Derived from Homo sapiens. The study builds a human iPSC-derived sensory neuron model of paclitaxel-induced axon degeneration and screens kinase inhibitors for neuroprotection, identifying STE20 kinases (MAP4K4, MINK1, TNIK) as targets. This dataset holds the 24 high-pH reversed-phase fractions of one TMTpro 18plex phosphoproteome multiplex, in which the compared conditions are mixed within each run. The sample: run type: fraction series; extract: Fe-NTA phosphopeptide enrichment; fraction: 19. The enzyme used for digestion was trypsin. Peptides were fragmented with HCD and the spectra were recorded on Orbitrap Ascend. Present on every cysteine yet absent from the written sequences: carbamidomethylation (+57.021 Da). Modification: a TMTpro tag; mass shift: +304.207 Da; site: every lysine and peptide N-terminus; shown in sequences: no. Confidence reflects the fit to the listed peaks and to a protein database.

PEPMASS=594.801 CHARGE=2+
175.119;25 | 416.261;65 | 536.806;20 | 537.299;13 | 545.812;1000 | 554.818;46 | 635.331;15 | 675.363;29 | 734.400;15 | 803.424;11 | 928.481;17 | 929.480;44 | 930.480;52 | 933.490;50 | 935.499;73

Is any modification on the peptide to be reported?
Yes. To be listed: phosphorylation on S6.

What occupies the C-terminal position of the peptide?
Arginine (R).

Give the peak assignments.
545.812	prec-H3PO4++
175.119	y1+
734.400	b4+
635.331	b3+

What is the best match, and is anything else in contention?
SENVLS[+79.9663]R
Confidence: good, 95%

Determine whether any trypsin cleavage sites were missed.
Zero missed sites.

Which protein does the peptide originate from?
PH and SEC7 domain-containing protein 2 (PSD2, Q9BQI7), residues 231 to 237.